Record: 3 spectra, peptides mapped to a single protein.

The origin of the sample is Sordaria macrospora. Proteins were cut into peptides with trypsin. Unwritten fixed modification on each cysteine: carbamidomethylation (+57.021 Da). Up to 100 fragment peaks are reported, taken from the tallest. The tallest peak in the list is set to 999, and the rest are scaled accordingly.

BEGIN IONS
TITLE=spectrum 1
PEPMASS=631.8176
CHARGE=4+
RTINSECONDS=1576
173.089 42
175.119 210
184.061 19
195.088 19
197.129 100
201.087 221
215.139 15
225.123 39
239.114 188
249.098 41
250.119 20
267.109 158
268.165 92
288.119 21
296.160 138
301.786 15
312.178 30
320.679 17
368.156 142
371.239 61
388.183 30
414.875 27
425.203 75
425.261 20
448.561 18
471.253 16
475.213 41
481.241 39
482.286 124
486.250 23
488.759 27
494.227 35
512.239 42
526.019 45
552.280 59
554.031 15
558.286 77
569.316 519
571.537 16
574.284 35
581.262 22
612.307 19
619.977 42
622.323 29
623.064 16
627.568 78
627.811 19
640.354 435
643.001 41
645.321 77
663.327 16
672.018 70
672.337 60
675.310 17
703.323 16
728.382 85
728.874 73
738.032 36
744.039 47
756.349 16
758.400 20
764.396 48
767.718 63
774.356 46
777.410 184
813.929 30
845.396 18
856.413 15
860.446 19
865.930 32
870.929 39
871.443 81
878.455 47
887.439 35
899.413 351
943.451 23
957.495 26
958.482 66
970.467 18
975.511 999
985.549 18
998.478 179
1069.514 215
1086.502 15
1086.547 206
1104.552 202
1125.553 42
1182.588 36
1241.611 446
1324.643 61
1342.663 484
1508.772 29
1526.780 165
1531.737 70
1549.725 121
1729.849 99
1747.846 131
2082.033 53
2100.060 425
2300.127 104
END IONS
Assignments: 175.119 is y1 | 197.129 is a2 | 201.087 is internal AE | 215.139 is internal IT | 225.123 is b2 | 239.114 is internal TH | 249.098 is internal HE-18 | 267.109 is internal HE | 268.165 is a3 | 288.119 is internal AES | 296.160 is b3 | 312.178 is y2 | 320.679 is y6^2 | 368.156 is internal THE | 388.183 is internal SGKD | 425.203 is b4 | 425.261 is y3 | 481.241 is internal ITHE | 482.286 is y4 | 494.227 is b5-18 | 512.239 is b5 | 569.316 is y5 | 581.262 is b6-18 | 612.307 is y11-18^2 | 627.568 is prec-17^4 | 640.354 is y6 | 663.327 is y12-17^2 | 728.382 is y13^2 | 777.410 is y7 | 860.446 is y8-18 | 878.455 is y8 | 899.413 is b9 | 957.495 is y9-18 | 958.482 is y9-17 | 975.511 is y9 | 998.478 is b10 | 1069.514 is b11 | 1086.547 is y10-18 | 1104.552 is y10 | 1182.588 is b12 | 1241.611 is y11 | 1324.643 is y12-18 | 1342.663 is y12 | 1508.772 is y14-18 | 1526.780 is y14 | 1531.737 is b15-18 | 1729.849 is b17-18 | 1747.846 is b17 | 2082.033 is y20-18 | 2100.060 is y20 | 2300.127 is y22
Top candidate: (pyro)-QLAESSGKDVAITHEPTHASGLHR
Match confidence: 99%

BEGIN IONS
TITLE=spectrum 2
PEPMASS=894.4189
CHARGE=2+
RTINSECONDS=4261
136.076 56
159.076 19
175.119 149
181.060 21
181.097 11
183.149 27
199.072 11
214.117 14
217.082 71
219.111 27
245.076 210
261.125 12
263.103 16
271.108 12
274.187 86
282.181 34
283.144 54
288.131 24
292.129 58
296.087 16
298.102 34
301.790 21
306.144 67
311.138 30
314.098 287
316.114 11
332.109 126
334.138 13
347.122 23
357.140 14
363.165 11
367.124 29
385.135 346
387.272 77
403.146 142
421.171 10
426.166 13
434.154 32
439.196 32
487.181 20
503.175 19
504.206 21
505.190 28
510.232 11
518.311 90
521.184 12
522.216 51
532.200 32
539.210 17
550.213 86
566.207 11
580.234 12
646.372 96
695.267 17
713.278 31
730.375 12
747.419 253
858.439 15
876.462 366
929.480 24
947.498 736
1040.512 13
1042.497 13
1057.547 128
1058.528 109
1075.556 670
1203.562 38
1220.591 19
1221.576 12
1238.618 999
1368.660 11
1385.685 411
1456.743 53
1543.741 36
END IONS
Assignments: 136.076 is immonium Y | 159.076 is internal SA | 175.119 is y1 | 217.082 is a2 | 219.111 is internal AF | 245.076 is b2 | 274.187 is y2 | 283.144 is internal FY-28 | 292.129 is internal YQ | 306.144 is internal SAF | 311.138 is internal FY | 314.098 is b3-18 | 332.109 is b3 | 363.165 is internal YQA | 385.135 is b4-18 | 387.272 is y3 | 403.146 is b4 | 439.196 is internal FYQ | 510.232 is internal AFYQ | 518.311 is y4 | 522.216 is a5 | 532.200 is b5-18 | 550.213 is b5 | 646.372 is y5 | 695.267 is b6-18 | 713.278 is b6 | 747.419 is y6 | 876.462 is y7 | 929.480 is y8-18 | 947.498 is y8 | 1057.547 is y9-18 | 1058.528 is y9-17 | 1075.556 is y9 | 1238.618 is y10 | 1368.660 is y11-17 | 1385.685 is y11
Top candidate: DESAFYQAETQMLVR
Match confidence: 99%

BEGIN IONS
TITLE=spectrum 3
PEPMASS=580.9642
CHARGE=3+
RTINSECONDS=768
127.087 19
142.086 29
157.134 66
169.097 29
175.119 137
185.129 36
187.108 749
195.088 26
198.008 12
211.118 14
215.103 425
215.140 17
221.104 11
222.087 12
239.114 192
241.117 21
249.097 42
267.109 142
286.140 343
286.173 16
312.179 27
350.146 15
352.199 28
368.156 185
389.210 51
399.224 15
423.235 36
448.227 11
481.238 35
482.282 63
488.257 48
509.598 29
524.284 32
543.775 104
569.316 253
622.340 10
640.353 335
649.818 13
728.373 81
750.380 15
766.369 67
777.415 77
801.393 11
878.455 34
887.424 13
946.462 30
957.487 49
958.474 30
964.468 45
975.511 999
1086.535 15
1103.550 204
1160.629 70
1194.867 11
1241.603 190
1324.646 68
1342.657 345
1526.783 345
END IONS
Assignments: 157.134 is internal AI-28 | 175.119 is y1 | 185.129 is internal AI | 187.108 is a2 | 211.118 is internal TH-28 | 215.103 is b2 | 215.140 is internal IT | 221.104 is internal TH-18 | 239.114 is internal TH | 249.097 is internal HE-18 | 267.109 is internal HE | 286.140 is b3 | 312.179 is y2 | 350.146 is internal THE-18 | 352.199 is internal ITH | 368.156 is internal THE | 389.210 is y7^2 | 399.224 is b4 | 423.235 is internal AITH | 481.238 is internal ITHE | 482.282 is y4 | 488.257 is y9^2 | 509.598 is y14^3 | 543.775 is y10-18^2 | 569.316 is y5 | 622.340 is y6-18 | 640.353 is y6 | 649.818 is b13-18^2 | 728.373 is y13^2 | 766.369 is b7 | 777.415 is y7 | 878.455 is y8 | 946.462 is b9-18 | 958.474 is y9-17 | 964.468 is b9 | 975.511 is y9 | 1086.535 is y10-18 | 1241.603 is y11 | 1324.646 is y12-18 | 1342.657 is y12 | 1526.783 is y14
Top candidate: DVAITHEPTHASGLHR
Match confidence: 99%

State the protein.
Uncharacterized protein (SMACR_03783, A0A8S8ZGV5).

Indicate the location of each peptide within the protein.
DESAFYQAETQMLVR (266-280), QLAESSGKDVAITHEPTHASGLHR (295-318), DVAITHEPTHASGLHR (303-318).

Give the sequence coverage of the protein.
In residues: 39 of 344, or 11%.